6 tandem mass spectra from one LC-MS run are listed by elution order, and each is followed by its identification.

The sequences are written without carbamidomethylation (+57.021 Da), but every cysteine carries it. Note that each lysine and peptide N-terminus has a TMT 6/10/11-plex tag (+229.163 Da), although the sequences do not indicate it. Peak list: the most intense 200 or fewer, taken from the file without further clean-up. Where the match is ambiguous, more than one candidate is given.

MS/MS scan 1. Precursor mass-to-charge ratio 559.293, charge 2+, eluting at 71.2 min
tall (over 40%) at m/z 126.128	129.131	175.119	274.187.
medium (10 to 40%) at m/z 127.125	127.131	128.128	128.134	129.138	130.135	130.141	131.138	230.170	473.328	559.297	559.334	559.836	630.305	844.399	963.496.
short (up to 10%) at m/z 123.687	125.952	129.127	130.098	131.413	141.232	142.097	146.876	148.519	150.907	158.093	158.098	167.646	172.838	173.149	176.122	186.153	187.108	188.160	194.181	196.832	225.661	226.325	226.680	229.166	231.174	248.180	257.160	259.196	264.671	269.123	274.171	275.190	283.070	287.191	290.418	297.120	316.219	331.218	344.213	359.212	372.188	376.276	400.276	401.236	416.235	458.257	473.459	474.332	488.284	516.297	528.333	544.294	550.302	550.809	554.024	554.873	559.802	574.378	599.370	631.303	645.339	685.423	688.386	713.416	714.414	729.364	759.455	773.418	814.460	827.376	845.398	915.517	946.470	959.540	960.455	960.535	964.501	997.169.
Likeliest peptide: NGGGDVDVR
Confidence in the match: 99%
Could also be: none
Annotation:
mz,ion
126.128,reporter ion
127.125,reporter ion
127.131,reporter ion
128.128,reporter ion
128.134,reporter ion
129.127,reporter ion
129.131,reporter ion
129.138,reporter ion
130.135,reporter ion
130.141,reporter ion
131.138,reporter ion
158.093,y1-NH3+
175.119,y1+
176.122,y1+ isotope
230.170,cleaved tag
231.174,cleaved tag isotope
257.160,y2-NH3+
274.187,y2+
275.190,y2+ isotope
316.219,a1+
344.213,b1+
372.188,y3-NH3+
401.236,b2+
458.257,b3+
488.284,y4+
559.297,parent++
559.802,parent++ isotope
630.305,b5+
631.303,b5+ isotope
827.376,b7-NH3+
844.399,b7+
845.398,b7+ isotope

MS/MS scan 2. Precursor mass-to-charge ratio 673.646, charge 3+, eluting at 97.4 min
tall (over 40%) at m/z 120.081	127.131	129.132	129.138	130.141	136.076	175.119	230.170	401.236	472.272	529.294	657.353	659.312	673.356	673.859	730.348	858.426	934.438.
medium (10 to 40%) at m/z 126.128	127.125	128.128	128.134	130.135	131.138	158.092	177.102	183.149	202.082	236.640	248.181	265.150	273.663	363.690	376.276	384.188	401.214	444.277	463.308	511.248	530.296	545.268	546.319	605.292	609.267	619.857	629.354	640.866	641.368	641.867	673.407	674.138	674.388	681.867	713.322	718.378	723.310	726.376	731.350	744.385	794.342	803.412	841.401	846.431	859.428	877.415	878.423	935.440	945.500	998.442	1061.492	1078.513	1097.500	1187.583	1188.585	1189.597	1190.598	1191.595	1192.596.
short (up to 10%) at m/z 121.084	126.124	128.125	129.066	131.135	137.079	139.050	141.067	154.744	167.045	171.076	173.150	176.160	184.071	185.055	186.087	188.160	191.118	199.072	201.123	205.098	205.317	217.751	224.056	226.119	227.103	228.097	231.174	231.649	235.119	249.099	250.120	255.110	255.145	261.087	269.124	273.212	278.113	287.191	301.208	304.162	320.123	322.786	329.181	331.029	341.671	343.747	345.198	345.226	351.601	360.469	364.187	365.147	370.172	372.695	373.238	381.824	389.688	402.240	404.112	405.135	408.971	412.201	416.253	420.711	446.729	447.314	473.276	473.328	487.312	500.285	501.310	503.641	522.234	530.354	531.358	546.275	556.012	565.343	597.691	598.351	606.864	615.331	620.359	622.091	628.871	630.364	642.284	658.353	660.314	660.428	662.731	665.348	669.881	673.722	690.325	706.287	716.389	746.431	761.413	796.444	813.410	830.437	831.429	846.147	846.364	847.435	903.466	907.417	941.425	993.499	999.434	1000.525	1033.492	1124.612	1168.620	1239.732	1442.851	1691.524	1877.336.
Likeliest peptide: GNAGQSNYGFANSAM(ox)ER
Confidence in the match: 99%
Could also be: none
Annotation:
mz,ion
120.081,F immonium
121.084,F immonium isotope
126.124,reporter ion
126.128,reporter ion
127.125,reporter ion
127.131,reporter ion
128.125,reporter ion
128.128,reporter ion
128.134,reporter ion
129.066,int(AG)
129.132,reporter ion
129.138,reporter ion
130.135,reporter ion
130.141,reporter ion
131.135,reporter ion
131.138,reporter ion
136.076,Y immonium
137.079,Y immonium isotope
158.092,y1-NH3+
175.119,y1+
177.102,int(GF-CO)
184.071,int(SN-H2O)
186.087,int(NA)
202.082,int(SN)
205.098,int(GF)
230.170,cleaved tag
231.174,cleaved tag isotope
250.120,int(NY-CO)
278.113,int(NY)
287.191,b1+
304.162,y2+
365.147,int(SNY)
373.238,a2+
401.236,b2+
402.240,b2+ isotope
444.277,a3+
472.272,b3+
473.276,b3+ isotope
522.234,y4+
529.294,b4+
530.296,b4+ isotope
545.268,y5-CH4SO+
546.275,y5-CH4SO+ isotope
609.267,y5+
629.354,a5+
657.353,b5+
658.353,b5+ isotope
659.312,y6-CH4SO+
660.314,y6-CH4SO+ isotope
706.287,y6-NH3+
716.389,a6+
723.310,y6+
726.376,b6-H2O+
730.348,y7-CH4SO+
731.350,y7-CH4SO+ isotope
744.385,b6+
794.342,y7+
830.437,a7+
841.401,b7-NH3+
858.426,b7+
859.428,b7+ isotope
877.415,y8-CH4SO+
878.423,y8-CH4SO+ isotope
934.438,y9-CH4SO+
935.440,y9-CH4SO+ isotope
998.442,y9+
1061.492,b9-NH3+
1078.513,b9+
1097.500,y10-CH4SO+

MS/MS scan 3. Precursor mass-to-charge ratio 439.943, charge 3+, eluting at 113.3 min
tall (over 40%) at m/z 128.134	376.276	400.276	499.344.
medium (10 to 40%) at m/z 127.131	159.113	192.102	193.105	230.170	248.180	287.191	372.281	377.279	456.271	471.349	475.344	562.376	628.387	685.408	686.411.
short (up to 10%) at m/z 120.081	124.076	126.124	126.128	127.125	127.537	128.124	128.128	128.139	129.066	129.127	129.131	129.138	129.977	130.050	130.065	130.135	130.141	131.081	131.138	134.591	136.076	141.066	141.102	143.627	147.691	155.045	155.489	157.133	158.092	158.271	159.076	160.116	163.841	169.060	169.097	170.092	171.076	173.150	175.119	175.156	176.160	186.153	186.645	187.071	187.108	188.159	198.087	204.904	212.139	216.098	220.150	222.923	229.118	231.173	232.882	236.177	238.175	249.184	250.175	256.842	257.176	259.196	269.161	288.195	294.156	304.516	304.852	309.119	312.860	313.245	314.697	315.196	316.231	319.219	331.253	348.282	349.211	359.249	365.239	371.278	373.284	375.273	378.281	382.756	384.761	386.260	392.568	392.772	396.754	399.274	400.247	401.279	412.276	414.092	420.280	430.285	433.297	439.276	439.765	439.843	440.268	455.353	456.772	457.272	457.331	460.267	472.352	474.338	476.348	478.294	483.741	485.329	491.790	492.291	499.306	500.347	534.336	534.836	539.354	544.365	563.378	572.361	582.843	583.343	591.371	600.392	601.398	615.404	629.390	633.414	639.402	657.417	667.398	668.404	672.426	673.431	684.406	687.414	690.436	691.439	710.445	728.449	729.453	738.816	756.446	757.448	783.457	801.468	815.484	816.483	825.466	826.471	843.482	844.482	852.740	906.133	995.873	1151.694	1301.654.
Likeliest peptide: GLVEGASVK
Confidence in the match: 99%
Could also be: none
Annotation:
mz,ion
126.124,reporter ion
126.128,reporter ion
127.125,reporter ion
127.131,reporter ion
128.124,reporter ion
128.128,reporter ion
128.134,reporter ion
128.139,reporter ion
129.066,int(GA)
129.127,reporter ion
129.131,reporter ion
129.138,reporter ion
130.135,reporter ion
130.141,reporter ion
131.081,int(AS-CO)
131.138,reporter ion
141.066,int(AS-H2O)
159.076,int(AS)
159.113,int(SV-CO)
160.116,int(SV-CO) isotope
169.060,int(EG-H2O)
169.097,int(SV-H2O)
187.071,int(EG)
187.108,int(SV)
198.087,int(GAS-H2O)
216.098,int(GAS)
229.118,int(VE)
230.170,cleaved tag
231.173,cleaved tag isotope
238.175,y2++
259.196,a1+
287.191,b1+
288.195,b1+ isotope
359.249,y1-NH3+
372.281,a2+
373.284,a2+ isotope
376.276,y1+
377.279,y1+ isotope
378.281,y1+ 2nd isotope
400.276,b2+
401.279,b2+ isotope
457.331,y2-H2O+
471.349,a3+
472.352,a3+ isotope
475.344,y2+
476.348,y2+ isotope
499.344,b3+
500.347,b3+ isotope
544.365,y3-H2O+
562.376,y3+
563.378,y3+ isotope
600.392,a4+
601.398,a4+ isotope
615.404,y4-H2O+
628.387,b4+
629.390,b4+ isotope
633.414,y4+
657.417,a5+
667.398,b5-H2O+
668.404,b5-H2O+ isotope
672.426,y5-H2O+
673.431,y5-H2O+ isotope
685.408,b5+
686.411,b5+ isotope
687.414,b5+ 2nd isotope
690.436,y5+
691.439,y5+ isotope
728.449,a6+
729.453,a6+ isotope
756.446,b6+
757.448,b6+ isotope
801.468,y6-H2O+
815.484,a7+
816.483,a7+ isotope
825.466,b7-H2O+
826.471,b7-H2O+ isotope
843.482,b7+
844.482,b7+ isotope

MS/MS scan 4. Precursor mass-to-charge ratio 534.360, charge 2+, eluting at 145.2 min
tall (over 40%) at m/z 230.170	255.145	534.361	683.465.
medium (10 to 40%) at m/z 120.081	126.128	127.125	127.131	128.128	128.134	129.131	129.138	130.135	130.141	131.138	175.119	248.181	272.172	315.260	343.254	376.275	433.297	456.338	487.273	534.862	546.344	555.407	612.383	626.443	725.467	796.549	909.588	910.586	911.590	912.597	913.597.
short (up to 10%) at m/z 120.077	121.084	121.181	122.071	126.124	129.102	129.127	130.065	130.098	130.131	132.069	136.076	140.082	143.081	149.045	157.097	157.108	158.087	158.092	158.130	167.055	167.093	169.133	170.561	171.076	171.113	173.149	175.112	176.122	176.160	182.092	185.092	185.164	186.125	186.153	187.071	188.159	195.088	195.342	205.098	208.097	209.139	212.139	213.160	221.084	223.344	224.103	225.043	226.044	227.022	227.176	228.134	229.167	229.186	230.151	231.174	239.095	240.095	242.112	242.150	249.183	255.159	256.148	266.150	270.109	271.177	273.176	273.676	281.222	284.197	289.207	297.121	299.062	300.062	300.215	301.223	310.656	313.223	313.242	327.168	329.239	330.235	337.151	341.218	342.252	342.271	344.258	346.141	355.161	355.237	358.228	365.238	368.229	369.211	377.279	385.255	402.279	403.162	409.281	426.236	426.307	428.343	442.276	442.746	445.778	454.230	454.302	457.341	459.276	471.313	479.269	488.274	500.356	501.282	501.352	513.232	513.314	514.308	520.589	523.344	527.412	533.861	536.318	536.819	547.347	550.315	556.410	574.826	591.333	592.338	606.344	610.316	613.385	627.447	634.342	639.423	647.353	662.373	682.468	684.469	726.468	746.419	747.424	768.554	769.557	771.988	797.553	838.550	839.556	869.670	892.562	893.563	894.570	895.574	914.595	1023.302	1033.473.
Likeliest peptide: LIVAGLPR
Confidence in the match: 99%
Could also be: none
Annotation:
mz,ion
126.124,reporter ion
126.128,reporter ion
127.125,reporter ion
127.131,reporter ion
128.128,reporter ion
128.134,reporter ion
129.127,reporter ion
129.131,reporter ion
129.138,reporter ion
130.131,reporter ion
130.135,reporter ion
130.141,reporter ion
131.138,reporter ion
157.108,y1-H2O+
158.092,y1-NH3+
171.113,int(VA)
175.119,y1+
176.122,y1+ isotope
185.164,int(IV-CO)
213.160,int(IV)
228.134,int(VAG)
230.170,cleaved tag
231.174,cleaved tag isotope
242.150,int(AGL)
255.145,y2-NH3+
256.148,y2-NH3+ isotope
272.172,y2+
273.176,y2+ isotope
284.197,int(IVA)
315.260,a1+
341.218,int(IVAG)
343.254,b1+
344.258,b1+ isotope
368.229,y3-NH3+
385.255,y3+
428.343,a2+
442.276,y4+
456.338,b2+
457.341,b2+ isotope
513.314,y5+
527.412,a3+
534.361,parent++
534.862,parent++ isotope
555.407,b3+
556.410,b3+ isotope
612.383,y6+
613.385,y6+ isotope
626.443,b4+
627.447,b4+ isotope
683.465,b5+
684.469,b5+ isotope
725.467,y7+
726.468,y7+ isotope
768.554,a6+
769.557,a6+ isotope
796.549,b6+
797.553,b6+ isotope

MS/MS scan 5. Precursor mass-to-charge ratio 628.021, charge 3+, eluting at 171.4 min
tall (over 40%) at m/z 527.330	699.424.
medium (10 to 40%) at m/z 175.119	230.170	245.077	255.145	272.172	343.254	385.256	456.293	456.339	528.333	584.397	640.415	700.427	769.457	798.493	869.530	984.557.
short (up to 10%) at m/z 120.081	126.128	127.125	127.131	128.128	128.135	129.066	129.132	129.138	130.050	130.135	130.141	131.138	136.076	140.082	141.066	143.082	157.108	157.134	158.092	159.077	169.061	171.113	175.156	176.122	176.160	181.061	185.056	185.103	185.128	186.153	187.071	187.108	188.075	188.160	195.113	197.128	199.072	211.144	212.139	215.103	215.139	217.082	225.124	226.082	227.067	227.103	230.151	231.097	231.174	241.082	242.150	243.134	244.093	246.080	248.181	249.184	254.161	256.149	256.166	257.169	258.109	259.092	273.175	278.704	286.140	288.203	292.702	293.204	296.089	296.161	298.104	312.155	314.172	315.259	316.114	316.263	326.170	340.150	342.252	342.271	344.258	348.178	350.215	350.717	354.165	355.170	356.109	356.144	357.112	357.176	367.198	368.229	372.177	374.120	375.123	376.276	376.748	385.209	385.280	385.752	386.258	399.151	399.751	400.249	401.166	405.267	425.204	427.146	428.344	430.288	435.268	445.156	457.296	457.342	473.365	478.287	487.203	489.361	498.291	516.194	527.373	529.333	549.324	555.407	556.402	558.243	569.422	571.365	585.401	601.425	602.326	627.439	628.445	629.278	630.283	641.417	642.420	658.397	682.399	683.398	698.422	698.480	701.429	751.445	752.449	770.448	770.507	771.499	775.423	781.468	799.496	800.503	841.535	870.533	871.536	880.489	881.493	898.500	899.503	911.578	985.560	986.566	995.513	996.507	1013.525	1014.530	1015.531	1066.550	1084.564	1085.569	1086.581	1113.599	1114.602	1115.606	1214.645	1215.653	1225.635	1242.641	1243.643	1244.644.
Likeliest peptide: ILQDVADEEIAALPR
Confidence in the match: 99%
Could also be: none
Annotation:
mz,ion
126.128,reporter ion
127.125,reporter ion
127.131,reporter ion
128.128,reporter ion
128.135,reporter ion
129.132,reporter ion
129.138,reporter ion
130.135,reporter ion
130.141,reporter ion
131.138,reporter ion
143.082,int(AA)
157.108,y1-H2O+
157.134,int(IA-CO)
158.092,y1-NH3+
159.077,int(AD-CO)
171.113,int(VA)
175.119,y1+
176.122,y1+ isotope
185.128,int(IA)
187.071,int(AD)
187.108,int(DV-CO)
188.075,int(AD) isotope
211.144,int(LP)
215.103,int(DV)
215.139,int(EI-CO)
217.082,int(DE-CO)
225.124,int(EI-H2O)
227.067,int(DE-H2O)
230.170,cleaved tag
231.097,int(EE-CO)
231.174,cleaved tag isotope
241.082,int(EE-H2O)
242.150,int(LQ)
243.134,int(EI)
244.093,int(QD)
245.077,int(DE)
246.080,int(DE) isotope
254.161,y2-H2O+
255.145,y2-NH3+
256.149,y2-NH3+ isotope
256.166,int(IAA)
257.169,int(IAA) isotope
259.092,int(EE)
272.172,y2+
273.175,y2+ isotope
286.140,int(DVA)
296.161,int(EIA-H2O)
298.104,int(ADE-H2O)
314.172,int(EIA)
315.259,a1+
316.114,int(ADE)
316.263,a1+ isotope
343.254,b1+
344.258,b1+ isotope
354.165,int(EEI-H2O)
355.170,int(EEI-H2O) isotope
356.109,int(DEE-H2O)
357.112,int(DEE-H2O) isotope
357.176,int(LQD)
368.229,y3-NH3+
372.177,int(EEI)
374.120,int(DEE)
375.123,int(DEE) isotope
385.209,int(EIAA)
385.256,y3+
386.258,y3+ isotope
401.166,int(DVAD)
428.344,a2+
445.156,int(ADEE)
456.293,y4+
456.339,b2+
457.296,y4+ isotope
457.342,b2+ isotope
487.203,int(DEEI)
527.330,y5+
528.333,y5+ isotope
529.333,y5+ 2nd isotope
556.402,a3+
584.397,b3+
585.401,b3+ isotope
640.415,y6+
641.417,y6+ isotope
642.420,y6+ 2nd isotope
682.399,b4-NH3+
683.398,b4-NH3+ isotope
699.424,b4+
700.427,b4+ isotope
701.429,b4+ 2nd isotope
751.445,y7-H2O+
752.449,y7-H2O+ isotope
769.457,y7+
781.468,b5-NH3+
798.493,b5+
799.496,b5+ isotope
800.503,b5+ 2nd isotope
841.535,a6+
869.530,b6+
870.533,b6+ isotope
871.536,b6+ 2nd isotope
880.489,y8-H2O+
881.493,y8-H2O+ isotope
898.500,y8+
899.503,y8+ isotope
984.557,b7+
985.560,b7+ isotope
986.566,b7+ 2nd isotope
995.513,y9-H2O+
1013.525,y9+
1014.530,y9+ isotope
1015.531,y9+ 2nd isotope
1066.550,y10-H2O+
1084.564,y10+
1085.569,y10+ isotope
1086.581,y10+ 2nd isotope
1113.599,b8+
1114.602,b8+ isotope
1115.606,b8+ 2nd isotope
1214.645,a9+
1215.653,a9+ isotope
1242.641,b9+
1243.643,b9+ isotope
1244.644,b9+ 2nd isotope

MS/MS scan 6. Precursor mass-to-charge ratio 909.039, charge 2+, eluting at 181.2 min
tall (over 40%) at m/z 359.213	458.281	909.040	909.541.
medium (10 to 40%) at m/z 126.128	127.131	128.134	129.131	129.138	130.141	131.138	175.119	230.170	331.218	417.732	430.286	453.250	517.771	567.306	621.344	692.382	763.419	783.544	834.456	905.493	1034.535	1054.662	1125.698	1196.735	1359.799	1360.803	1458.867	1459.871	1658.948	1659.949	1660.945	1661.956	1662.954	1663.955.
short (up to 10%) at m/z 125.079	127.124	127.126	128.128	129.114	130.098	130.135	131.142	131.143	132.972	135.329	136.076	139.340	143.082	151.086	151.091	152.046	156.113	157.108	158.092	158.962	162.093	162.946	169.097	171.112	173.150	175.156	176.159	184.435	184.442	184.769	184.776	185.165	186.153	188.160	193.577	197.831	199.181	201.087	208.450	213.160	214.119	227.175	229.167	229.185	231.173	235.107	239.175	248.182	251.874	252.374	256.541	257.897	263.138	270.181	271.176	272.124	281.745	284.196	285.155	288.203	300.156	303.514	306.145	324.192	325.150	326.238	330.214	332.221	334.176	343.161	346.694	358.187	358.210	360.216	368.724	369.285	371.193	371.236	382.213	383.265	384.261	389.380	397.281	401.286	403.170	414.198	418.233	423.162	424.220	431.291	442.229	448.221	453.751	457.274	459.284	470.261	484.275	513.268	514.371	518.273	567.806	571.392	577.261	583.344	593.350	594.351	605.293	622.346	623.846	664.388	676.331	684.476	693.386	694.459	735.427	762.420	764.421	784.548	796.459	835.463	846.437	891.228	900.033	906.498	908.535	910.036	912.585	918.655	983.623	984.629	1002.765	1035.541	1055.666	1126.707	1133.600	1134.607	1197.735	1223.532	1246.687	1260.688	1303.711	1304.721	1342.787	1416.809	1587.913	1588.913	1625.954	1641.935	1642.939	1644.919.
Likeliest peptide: EVYAAAAEVLGLILR
Confidence in the match: 99%
Could also be: none
Annotation:
mz,ion
126.128,reporter ion
127.124,reporter ion
127.126,reporter ion
127.131,reporter ion
128.128,reporter ion
128.134,reporter ion
129.114,R immonium
129.131,reporter ion
129.138,reporter ion
130.135,reporter ion
130.141,reporter ion
131.138,reporter ion
131.142,reporter ion
131.143,reporter ion
136.076,Y immonium
143.082,int(AA)
157.108,y1-H2O+
158.092,y1-NH3+
171.112,int(LG)
175.119,y1+
185.165,int(VL-CO)
199.181,int(LI-CO)
201.087,int(AE)
213.160,int(VL)
214.119,int(AAA)
227.175,int(LI)
230.170,cleaved tag
231.173,cleaved tag isotope
235.107,int(YA)
263.138,int(VY)
270.181,int(VLG)
271.176,y2-NH3+
272.124,int(AAE)
284.196,int(LGL)
285.155,int(AAAA)
288.203,y2+
300.156,int(AEV)
306.145,int(YAA)
331.218,a1+
332.221,a1+ isotope
334.176,int(VYA)
343.161,int(AAAE)
359.213,b1+
360.216,b1+ isotope
371.193,int(AAEV)
383.265,int(VLGL)
384.261,y3-NH3+
397.281,int(LGLI)
401.286,y3+
430.286,a2+
431.291,a2+ isotope
458.281,b2+
459.284,b2+ isotope
514.371,y4+
571.392,y5+
593.350,a3+
594.351,a3+ isotope
621.344,b3+
622.346,b3+ isotope
664.388,a4+
684.476,y6+
692.382,b4+
693.386,b4+ isotope
735.427,a5+
763.419,b5+
764.421,b5+ isotope
783.544,y7+
784.548,y7+ isotope
834.456,b6+
835.463,b6+ isotope
900.033,parent-H2O++
905.493,b7+
906.498,b7+ isotope
909.040,parent++
909.541,parent++ isotope
910.036,parent++ 2nd isotope
912.585,y8+
983.623,y9+
984.629,y9+ isotope
1034.535,b8+
1035.541,b8+ isotope
1054.662,y10+
1055.666,y10+ isotope
1125.698,y11+
1126.707,y11+ isotope
1133.600,b9+
1134.607,b9+ isotope
1196.735,y12+
1197.735,y12+ isotope
1246.687,b10+
1303.711,b11+
1304.721,b11+ isotope
1359.799,y13+
1360.803,y13+ isotope
1458.867,y14+
1459.871,y14+ isotope

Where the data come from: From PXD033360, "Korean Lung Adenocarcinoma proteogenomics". Organism: Homo sapiens. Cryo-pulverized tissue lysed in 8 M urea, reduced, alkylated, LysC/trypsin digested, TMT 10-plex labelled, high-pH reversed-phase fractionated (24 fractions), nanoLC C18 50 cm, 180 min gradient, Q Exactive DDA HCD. Sample details: material: lung tissue; clinical group: never-smoker lung adenocarcinoma without EGFR or ALK alteration; extract: tryptic peptides, high-pH reversed-phase fraction, global proteome; fraction: 4. Protease used: trypsin. Run on Q Exactive, fragmented with HCD.